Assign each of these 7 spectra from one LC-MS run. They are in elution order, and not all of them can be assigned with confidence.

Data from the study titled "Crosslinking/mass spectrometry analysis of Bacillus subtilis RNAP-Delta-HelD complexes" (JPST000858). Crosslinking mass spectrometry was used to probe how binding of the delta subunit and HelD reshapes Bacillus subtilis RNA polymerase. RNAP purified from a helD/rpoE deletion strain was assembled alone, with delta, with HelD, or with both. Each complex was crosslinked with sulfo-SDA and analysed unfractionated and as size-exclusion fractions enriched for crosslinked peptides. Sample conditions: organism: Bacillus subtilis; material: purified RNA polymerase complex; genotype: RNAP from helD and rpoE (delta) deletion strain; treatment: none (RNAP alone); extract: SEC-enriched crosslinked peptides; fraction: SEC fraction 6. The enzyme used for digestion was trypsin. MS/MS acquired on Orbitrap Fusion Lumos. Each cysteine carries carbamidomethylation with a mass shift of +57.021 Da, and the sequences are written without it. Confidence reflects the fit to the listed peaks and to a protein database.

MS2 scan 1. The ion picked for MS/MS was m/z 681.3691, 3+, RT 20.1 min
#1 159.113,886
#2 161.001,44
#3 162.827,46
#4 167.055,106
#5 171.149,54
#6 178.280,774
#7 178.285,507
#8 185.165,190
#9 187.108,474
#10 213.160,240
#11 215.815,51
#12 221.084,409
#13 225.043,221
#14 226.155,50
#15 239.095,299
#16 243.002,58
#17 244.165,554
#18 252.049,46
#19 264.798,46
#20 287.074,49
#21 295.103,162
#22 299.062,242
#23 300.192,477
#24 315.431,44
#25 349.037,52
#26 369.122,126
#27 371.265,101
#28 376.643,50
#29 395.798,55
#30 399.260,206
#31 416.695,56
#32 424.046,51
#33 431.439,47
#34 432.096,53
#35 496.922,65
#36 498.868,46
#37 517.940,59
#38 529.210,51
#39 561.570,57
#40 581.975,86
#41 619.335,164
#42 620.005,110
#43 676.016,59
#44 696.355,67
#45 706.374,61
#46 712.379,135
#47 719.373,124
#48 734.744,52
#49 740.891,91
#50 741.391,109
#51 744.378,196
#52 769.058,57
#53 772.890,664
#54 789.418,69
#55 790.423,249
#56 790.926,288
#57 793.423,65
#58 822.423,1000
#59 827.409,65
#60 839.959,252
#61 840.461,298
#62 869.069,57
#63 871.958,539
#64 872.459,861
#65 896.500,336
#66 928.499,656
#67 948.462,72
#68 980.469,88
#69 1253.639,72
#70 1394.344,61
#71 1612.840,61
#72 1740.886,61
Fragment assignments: 244.165 -> y2 +PK | 1253.639 -> y10 | 744.378 -> y12++ +PH | 772.890 -> y13++ +G | 822.423 -> y14++ +V | 871.958 -> y15++ +V | 928.499 -> y16++ +I | 619.335 -> y16+++ | 187.108 -> b2 +SV | 300.192 -> b3 +I | 399.260 -> b4 +V | 226.155 -> y2-H2O | 948.462 -> y8-CH4SO | 712.379 -> y12-CH4SO++ | 740.891 -> y13-CH4SO++ | 790.423 -> y14-CH4SO++ | 839.959 -> y15-CH4SO++ | 896.500 -> y16-CH4SO++ | 159.113 -> a2 | 371.265 -> a4 | 185.165 -> internal VI-CO | 213.160 -> internal VI | 741.391 -> y13-CH4SO++ M+1 | 790.926 -> y14-CH4SO++ M+1 | 840.461 -> y15-CH4SO++ M+1 | 872.459 -> y15++ M+1
Peptide: SVIVVGPHLKM[+15.9949]YQCGLPK
Confidence: strong, 90%
Modifications: oxidation on M11

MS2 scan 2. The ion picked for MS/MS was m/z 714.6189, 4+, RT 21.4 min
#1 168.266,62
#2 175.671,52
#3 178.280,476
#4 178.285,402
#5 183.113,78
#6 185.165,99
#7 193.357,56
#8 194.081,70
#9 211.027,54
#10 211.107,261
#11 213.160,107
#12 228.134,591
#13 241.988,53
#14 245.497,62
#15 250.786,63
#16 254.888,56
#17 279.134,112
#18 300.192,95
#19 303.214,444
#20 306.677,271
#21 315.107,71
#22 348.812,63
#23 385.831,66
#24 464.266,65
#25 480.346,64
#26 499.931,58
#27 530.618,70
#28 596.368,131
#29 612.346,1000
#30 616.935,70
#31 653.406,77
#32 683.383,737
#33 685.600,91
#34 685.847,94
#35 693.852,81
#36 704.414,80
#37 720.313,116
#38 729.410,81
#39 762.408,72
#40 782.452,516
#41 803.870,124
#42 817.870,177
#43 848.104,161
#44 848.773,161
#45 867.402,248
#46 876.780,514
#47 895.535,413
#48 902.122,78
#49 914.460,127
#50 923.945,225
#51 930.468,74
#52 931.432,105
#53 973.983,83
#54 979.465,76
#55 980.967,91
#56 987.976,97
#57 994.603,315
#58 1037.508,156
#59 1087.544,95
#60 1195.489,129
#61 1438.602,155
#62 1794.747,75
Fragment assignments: 303.214 -> y2 +KR | 612.346 -> y5 +PPD | 306.677 -> y5++ | 683.383 -> y6 +A | 782.452 -> y7 +V | 895.535 -> y8 +L | 994.603 -> y9 +V | 876.780 -> y23+++ | 228.134 -> b2 +VQ | 931.432 -> b16++ | 980.967 -> b17++ +V | 1037.508 -> b18++ +L | 211.107 -> b2-NH3 | 185.165 -> internal VL-CO | 213.160 -> internal VL
Peptide: VQSSSLSCHCLYKDPVVLVAPPDKR
Confidence: strong, 90%
Modifications: only the fixed ones

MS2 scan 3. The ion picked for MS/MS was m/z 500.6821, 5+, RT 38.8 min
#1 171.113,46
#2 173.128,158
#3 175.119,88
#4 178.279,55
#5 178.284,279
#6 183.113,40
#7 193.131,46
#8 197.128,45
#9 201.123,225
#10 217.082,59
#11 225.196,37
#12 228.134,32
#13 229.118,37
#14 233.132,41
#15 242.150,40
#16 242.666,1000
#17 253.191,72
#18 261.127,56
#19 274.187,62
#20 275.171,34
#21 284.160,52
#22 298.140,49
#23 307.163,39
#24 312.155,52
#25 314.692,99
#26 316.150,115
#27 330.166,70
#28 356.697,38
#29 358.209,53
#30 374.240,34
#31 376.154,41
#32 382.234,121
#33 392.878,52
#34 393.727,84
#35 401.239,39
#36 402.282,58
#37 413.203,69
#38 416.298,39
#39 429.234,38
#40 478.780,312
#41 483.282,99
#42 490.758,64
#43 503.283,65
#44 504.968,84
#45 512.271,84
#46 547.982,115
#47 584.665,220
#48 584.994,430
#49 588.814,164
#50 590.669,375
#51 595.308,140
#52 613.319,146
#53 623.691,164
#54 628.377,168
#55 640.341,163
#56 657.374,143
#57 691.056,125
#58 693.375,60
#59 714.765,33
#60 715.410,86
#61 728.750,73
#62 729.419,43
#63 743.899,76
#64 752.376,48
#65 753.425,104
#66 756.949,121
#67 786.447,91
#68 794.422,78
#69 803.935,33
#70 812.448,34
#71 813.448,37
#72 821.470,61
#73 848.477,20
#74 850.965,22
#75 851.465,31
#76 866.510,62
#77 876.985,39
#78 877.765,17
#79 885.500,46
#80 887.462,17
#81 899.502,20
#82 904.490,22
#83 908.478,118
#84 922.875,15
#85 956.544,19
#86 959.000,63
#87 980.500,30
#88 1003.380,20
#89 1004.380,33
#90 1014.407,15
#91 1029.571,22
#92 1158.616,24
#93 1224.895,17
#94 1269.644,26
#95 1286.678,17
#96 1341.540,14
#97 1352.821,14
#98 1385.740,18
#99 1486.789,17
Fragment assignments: 275.171 -> y2 +QK | 374.240 -> y3 +V | 503.283 -> y4 +E | 640.341 -> y5 +H | 753.425 -> y6 +L | 866.510 -> y7 +L | 1029.571 -> y8 +Y | 1158.616 -> y9 +E | 1286.678 -> y10 +Q | 1385.740 -> y11 +V | 693.375 -> y11++ | 1486.789 -> y12 +T | 743.899 -> y12++ | 794.422 -> y13++ +T | 850.965 -> y14++ +I | 908.478 -> y15++ +D | 959.000 -> y16++ +T | 1269.644 -> y10-NH3 | 851.465 -> y14++ M+1
Peptide: ELLKVTDITTVQEYLLHEVQK
Confidence: weak, 45%
Other contenders: ELLKVTDLTTVQEYLLHEVQK (weak, 45%)

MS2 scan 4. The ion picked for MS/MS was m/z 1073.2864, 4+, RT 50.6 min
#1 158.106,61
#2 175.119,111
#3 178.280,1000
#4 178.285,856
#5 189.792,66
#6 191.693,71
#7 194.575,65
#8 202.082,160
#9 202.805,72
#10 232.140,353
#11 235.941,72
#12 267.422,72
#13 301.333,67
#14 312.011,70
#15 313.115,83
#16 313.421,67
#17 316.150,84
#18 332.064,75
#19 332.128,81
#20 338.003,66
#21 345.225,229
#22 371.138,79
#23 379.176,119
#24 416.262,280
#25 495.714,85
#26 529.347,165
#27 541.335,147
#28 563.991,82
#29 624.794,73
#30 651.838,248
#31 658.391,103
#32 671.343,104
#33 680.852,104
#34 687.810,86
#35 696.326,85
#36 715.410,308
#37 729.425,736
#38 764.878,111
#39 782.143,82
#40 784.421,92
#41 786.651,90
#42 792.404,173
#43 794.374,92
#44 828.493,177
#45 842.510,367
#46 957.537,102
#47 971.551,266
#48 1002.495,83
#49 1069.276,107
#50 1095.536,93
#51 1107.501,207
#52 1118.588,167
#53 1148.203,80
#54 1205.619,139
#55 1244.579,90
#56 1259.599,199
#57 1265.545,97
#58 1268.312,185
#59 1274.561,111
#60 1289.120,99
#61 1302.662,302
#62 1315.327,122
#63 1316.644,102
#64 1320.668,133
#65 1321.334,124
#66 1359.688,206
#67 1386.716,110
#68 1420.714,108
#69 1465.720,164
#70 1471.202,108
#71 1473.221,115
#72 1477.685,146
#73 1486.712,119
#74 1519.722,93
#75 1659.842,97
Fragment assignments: 175.119 -> y1 +R | 232.140 -> y2 +G | 345.225 -> y3 +L | 416.262 -> y4 +A | 529.347 -> y5 +L | 658.391 -> y6 +E | 715.410 -> y7 +G | 680.852 -> y13++ | 1659.842 -> y16 +LAD | 1386.716 -> y27++ | 1268.312 -> y35+++ | 202.082 -> b2 +SN | 1259.599 -> b23++ | 1465.720 -> b27++ | 764.878 -> y15-H2O++ | 313.115 -> b3-NH3 | 794.374 -> b14-H2O++ | 332.128 -> internal PSM[+15.9949]
Peptide: SNQGTCYNQRPIVSVGDEVVKGEILADGPSM[+15.9949]EKGELALGR
Confidence: strong, 90%
Modifications: oxidation on M31

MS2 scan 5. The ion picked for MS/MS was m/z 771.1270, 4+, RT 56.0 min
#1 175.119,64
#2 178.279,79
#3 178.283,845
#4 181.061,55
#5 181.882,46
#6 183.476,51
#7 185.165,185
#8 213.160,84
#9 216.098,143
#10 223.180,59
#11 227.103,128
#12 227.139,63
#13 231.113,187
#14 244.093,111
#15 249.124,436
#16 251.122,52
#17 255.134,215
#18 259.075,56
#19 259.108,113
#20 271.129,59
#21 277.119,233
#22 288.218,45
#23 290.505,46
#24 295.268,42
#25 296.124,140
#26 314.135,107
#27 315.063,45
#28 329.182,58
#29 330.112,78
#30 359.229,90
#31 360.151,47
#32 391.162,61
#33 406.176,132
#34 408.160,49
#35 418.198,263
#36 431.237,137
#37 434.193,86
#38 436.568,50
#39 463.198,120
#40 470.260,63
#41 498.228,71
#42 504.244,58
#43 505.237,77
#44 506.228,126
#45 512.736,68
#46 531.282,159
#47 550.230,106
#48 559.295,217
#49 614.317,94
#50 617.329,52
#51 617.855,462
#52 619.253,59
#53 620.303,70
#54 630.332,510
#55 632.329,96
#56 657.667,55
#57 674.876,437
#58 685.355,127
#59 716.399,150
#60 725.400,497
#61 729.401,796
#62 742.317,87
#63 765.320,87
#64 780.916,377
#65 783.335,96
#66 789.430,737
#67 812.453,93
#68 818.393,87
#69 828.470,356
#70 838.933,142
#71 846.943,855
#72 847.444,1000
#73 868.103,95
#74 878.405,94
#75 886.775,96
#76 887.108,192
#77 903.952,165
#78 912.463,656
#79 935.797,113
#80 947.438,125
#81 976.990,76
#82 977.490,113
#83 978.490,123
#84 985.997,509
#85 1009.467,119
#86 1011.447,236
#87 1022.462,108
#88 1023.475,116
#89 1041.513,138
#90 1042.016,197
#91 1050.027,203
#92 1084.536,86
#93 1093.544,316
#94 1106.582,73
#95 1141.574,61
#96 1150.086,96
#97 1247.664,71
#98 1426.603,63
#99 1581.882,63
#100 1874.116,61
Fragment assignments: 175.119 -> y1 +R | 725.400 -> y12++ | 789.430 -> y13++ +Q | 846.943 -> y14++ +D | 912.463 -> y15++ +M | 985.997 -> y16++ +F | 657.667 -> y16+++ | 1050.027 -> y17++ +Q | 1093.544 -> y18++ +S | 1150.086 -> y19++ +L | 886.775 -> y23+++ | 935.797 -> y24+++ +F | 277.119 -> b2 +EF | 783.335 -> b7 | 716.399 -> y12-H2O++ | 780.916 -> y13-NH3++ | 903.952 -> y15-NH3++ | 976.990 -> y16-H2O++ | 977.490 -> y16-NH3++ | 1041.513 -> y17-NH3++ | 1084.536 -> y18-H2O++ | 1141.574 -> y19-NH3++ | 259.108 -> b2-H2O | 406.176 -> b3-H2O | 463.198 -> b4-H2O | 550.230 -> b5-H2O | 765.320 -> b7-H2O | 878.405 -> b8-H2O | 249.124 -> a2 | 329.182 -> internal SQL | 360.151 -> internal GSSQ | 847.444 -> y14++ M+1 | 887.108 -> y23+++ M+1 | 1042.016 -> y17-NH3++ M+1
Peptide: EFFGSSQLSQFMDQANPLDELTHKRR
Confidence: strong, 90%
Modifications: none

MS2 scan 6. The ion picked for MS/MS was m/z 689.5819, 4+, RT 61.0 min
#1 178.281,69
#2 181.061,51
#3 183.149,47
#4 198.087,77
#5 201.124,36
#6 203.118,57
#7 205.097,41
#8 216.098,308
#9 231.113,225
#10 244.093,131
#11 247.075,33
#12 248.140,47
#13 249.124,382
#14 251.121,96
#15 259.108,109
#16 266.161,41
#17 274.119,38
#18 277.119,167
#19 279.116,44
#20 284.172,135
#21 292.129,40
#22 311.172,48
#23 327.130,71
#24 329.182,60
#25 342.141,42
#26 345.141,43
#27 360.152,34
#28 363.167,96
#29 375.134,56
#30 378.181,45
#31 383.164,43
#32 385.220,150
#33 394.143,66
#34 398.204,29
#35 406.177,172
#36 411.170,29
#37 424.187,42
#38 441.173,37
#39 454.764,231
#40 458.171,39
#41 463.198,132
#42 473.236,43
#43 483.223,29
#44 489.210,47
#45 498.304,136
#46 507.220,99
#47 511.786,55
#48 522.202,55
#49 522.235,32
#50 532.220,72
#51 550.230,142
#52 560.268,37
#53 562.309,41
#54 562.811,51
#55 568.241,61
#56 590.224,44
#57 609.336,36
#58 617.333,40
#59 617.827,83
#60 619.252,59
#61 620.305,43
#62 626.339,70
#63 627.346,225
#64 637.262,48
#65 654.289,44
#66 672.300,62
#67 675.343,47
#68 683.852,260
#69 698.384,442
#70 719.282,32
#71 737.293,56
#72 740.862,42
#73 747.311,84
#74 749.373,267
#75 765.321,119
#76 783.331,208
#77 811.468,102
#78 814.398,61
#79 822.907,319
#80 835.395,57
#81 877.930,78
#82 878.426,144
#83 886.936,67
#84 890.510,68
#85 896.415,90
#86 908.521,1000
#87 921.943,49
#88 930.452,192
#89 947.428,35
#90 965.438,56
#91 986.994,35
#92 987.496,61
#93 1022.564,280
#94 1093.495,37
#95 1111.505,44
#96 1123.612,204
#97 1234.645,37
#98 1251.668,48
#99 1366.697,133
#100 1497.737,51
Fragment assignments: 284.172 -> y2 +HK | 385.220 -> y3 +T | 498.304 -> y4 +L | 627.346 -> y5 +E | 698.384 -> y6 +A | 811.468 -> y7 +L | 908.521 -> y8 +P | 454.764 -> y8++ | 1022.564 -> y9 +N | 511.786 -> y9++ | 1123.612 -> y10 +T | 562.309 -> y10++ | 1251.668 -> y11 +Q | 626.339 -> y11++ | 1366.697 -> y12 +D | 683.852 -> y12++ | 1497.737 -> y13 +M | 749.373 -> y13++ | 822.907 -> y14++ +F | 886.936 -> y15++ +Q | 930.452 -> y16++ +S | 986.994 -> y17++ +L | 277.119 -> b2 +EF | 424.187 -> b3 +F | 568.241 -> b5 +GS | 783.331 -> b7 +SQ | 896.415 -> b8 +L | 1111.505 -> b10 +SQ | 266.161 -> y2-H2O | 609.336 -> y5-H2O | 890.510 -> y8-H2O | 1234.645 -> y11-NH3 | 617.333 -> y11-H2O++ | 617.827 -> y11-NH3++ | 675.343 -> y12-NH3++ | 740.862 -> y13-NH3++ | 814.398 -> y14-NH3++ | 877.930 -> y15-H2O++ | 878.426 -> y15-NH3++ | 921.943 -> y16-NH3++ | 259.108 -> b2-H2O | 406.177 -> b3-H2O | 463.198 -> b4-H2O | 550.230 -> b5-H2O | 637.262 -> b6-H2O | 765.321 -> b7-H2O | 965.438 -> b9-H2O | 1093.495 -> b10-H2O | 249.124 -> a2 | 198.087 -> internal SQ-H2O | 201.124 -> internal LS | 205.097 -> internal FG | 216.098 -> internal SQ | 244.093 -> internal DQ | 247.075 -> internal MD | 251.121 -> internal FM-CO | 274.119 -> internal FGS-H2O | 279.116 -> internal FM | 292.129 -> internal FGS | 311.172 -> internal SQL-H2O | 327.130 -> internal DQT-H2O | 329.182 -> internal SQL | 345.141 -> internal DQT | 360.152 -> internal GSSQ | 363.167 -> internal SQF | 375.134 -> internal MDQ | 394.143 -> internal FMD | 522.202 -> internal QFMD | 562.811 -> y10++ M+1 | 987.496 -> y17++ M+1
Peptide: EFFGSSQLSQFMDQTNPLAELTHK
Confidence: very strong, 99%
Modifications: none

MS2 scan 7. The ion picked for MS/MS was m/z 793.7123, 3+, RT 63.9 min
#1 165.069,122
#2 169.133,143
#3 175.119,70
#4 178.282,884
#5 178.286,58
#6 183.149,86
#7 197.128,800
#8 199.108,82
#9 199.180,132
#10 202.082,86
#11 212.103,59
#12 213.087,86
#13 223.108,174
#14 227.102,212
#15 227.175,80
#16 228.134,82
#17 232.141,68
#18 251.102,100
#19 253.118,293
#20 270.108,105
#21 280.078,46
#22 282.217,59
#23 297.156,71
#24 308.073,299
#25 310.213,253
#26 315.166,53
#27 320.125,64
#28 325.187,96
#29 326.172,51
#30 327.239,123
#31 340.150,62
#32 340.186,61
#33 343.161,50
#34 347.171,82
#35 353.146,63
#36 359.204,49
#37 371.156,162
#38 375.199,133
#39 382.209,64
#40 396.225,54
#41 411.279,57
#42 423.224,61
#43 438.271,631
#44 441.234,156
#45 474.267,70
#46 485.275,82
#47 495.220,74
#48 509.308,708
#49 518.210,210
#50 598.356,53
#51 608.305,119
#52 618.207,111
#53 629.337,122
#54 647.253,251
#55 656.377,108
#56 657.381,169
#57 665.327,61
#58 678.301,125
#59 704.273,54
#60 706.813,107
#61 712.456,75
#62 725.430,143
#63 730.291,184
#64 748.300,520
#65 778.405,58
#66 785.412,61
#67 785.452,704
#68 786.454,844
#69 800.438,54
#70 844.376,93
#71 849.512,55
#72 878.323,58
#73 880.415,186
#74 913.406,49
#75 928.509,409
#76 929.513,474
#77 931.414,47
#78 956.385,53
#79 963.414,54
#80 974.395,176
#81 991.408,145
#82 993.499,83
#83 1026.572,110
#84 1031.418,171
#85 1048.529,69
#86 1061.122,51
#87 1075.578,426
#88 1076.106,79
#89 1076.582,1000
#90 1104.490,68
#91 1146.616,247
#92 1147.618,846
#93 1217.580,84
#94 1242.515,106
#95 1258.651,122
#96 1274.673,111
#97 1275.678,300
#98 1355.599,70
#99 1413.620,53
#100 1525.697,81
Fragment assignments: 253.118 -> y2 +YA | 340.150 -> y3 +S | 308.073 -> b2 +M[+15.9949]C | 518.210 -> b4 +PI | 647.253 -> b5 +E | 748.300 -> b6 +T | 974.395 -> b8 +PE | 1031.418 -> b9 +G | 1242.515 -> b11 +PN | 1355.599 -> b12 +I | 1525.697 -> b14 +GL | 730.291 -> b6-H2O | 956.385 -> b8-H2O | 280.078 -> a2
Peptide: M[+15.9949]CPIETPEGPNIGLINSLSSYA
Confidence: moderate, 80%
Other contenders: M[+15.9949]CPLETPEGPNIGLINSLSSYA (very weak, 10%)